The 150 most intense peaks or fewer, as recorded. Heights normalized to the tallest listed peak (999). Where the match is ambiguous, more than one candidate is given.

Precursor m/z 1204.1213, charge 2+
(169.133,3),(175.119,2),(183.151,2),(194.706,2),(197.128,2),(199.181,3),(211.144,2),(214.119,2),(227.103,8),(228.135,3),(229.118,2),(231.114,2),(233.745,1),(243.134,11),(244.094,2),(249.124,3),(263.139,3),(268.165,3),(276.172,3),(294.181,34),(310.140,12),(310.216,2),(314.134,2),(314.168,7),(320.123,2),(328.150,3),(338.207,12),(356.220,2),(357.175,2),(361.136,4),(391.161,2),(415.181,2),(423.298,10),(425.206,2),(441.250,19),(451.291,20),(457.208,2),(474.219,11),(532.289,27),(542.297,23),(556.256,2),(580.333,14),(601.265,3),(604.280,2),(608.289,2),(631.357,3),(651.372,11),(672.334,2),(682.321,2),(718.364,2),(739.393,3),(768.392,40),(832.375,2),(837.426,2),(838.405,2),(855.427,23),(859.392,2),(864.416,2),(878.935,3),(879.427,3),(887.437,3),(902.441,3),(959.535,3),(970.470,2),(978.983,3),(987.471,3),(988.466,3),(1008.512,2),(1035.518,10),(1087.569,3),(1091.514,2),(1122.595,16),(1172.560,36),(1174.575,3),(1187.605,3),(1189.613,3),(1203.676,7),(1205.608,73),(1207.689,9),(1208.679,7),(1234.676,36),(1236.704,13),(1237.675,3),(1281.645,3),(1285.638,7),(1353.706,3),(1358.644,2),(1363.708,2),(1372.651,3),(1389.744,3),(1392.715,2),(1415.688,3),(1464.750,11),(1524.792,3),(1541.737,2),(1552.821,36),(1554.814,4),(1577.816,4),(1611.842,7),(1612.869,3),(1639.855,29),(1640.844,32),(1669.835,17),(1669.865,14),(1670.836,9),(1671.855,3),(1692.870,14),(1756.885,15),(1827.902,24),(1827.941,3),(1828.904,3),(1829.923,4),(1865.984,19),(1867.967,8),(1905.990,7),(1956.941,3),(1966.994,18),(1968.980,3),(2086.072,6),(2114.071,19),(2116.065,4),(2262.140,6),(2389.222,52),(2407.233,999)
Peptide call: (pyro)-QLIIEASPMRLPGYSPETFFK
Match confidence: near certain, 99%
Modified residues: cyclisation to pyroglutamate on the N-terminus; Calculated mass: 2406.2294 Da; Matched intensity: 75%; Bonds covered: 13 of 20; Measured neutral mass: 2406.228 Da
Interpreted peaks:
y2: 294.181
y3: 441.250
y4: 542.297
y6: 768.392
y7: 855.427
y10: 1172.560
y11: 1285.638
y14: 1669.835
y15: 1756.885
y15^2+: 878.935
y16: 1827.902
y17: 1956.941
y17^2+: 978.983
y18^2+: 1035.518
b3: 338.207
b4: 451.291
b5: 580.333
b6: 651.372
b10: 1122.595
b13: 1389.744
b14: 1552.821
b15: 1639.855
b18: 1966.994
b19: 2114.071
y2-H2O: 276.172
y7-NH3: 838.405
y17-NH3^2+: 970.470
a2: 197.128
a3: 310.216
a4: 423.298
a19: 2086.072
prec: 2407.233
int LPG: 268.165
int PET-H2O: 310.140
int SPE: 314.134
int IEA: 314.168
int PET: 328.150
int IIE: 356.220
int SPET: 415.181
b15 13C: 1640.844
y14 13C: 1670.836
y16 13C: 1828.904

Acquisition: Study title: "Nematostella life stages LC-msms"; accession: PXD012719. Source organism: Nematostella vectensis. The sample was digested using trypsin. Spectra from Q Exactive. Where isotope peaks gave a fragment's charge, it was converted to its singly charged m/z.